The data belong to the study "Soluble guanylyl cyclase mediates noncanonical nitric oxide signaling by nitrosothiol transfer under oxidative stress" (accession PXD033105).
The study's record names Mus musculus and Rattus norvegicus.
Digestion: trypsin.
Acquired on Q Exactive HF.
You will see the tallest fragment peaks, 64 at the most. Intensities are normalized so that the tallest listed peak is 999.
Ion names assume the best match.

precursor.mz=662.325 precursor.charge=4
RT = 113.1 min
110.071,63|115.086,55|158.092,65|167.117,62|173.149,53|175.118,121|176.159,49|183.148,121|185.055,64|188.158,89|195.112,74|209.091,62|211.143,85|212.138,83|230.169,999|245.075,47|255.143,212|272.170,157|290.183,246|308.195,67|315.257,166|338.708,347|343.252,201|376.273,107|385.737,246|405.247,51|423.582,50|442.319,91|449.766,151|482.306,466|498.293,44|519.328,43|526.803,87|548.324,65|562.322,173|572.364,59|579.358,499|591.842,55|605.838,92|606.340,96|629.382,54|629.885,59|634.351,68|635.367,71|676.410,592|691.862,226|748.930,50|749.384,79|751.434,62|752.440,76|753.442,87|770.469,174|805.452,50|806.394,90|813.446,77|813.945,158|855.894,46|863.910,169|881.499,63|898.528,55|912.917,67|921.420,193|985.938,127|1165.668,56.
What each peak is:
* 175.12 = y1
* 272.17 = y2
* 482.31 = y4
* 579.36 = y5
* 290.18 = y5++
* 676.41 = y6
* 338.71 = y6++
* 805.45 = y7
* 343.25 = b1
* 442.32 = b2
* 770.47 = b5
* 385.74 = b5++
* 898.53 = b6
* 449.77 = b6++
* 498.29 = b7++
* 526.80 = b8++
* 562.32 = b9++
* 605.84 = b10++
* 634.35 = b11++
* 691.86 = b12++
* 806.39 = b14++
* 863.91 = b15++
* 921.42 = b16++
* 985.94 = b17++
* 158.09 = y1-NH3
* 255.14 = y2-NH3
* 753.44 = b5-NH3
* 881.50 = b6-NH3
* 912.92 = b16-NH3++
* 315.26 = a1
* 167.12 = internal PP-CO
* 183.15 = internal PL-CO
* 195.11 = internal PP
* 211.14 = internal PL
* 245.08 = internal DE
* 308.20 = internal PPL
* 405.25 = internal PPPL
* 230.17 = cleaved tag
* 606.34 = b10++ isotope
Match: (+229.16)-IVRGDQPGASGDNDDDEPPPLPR
Confidence: near certain
Formula: C108[13C]4H177N32[15N]O41
Theoretical neutral mass: 2645.2884 Da
Bond coverage: 18 of 22
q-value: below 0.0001
Order not shown by the fragments: R3-D5, N13-D14, P20-L21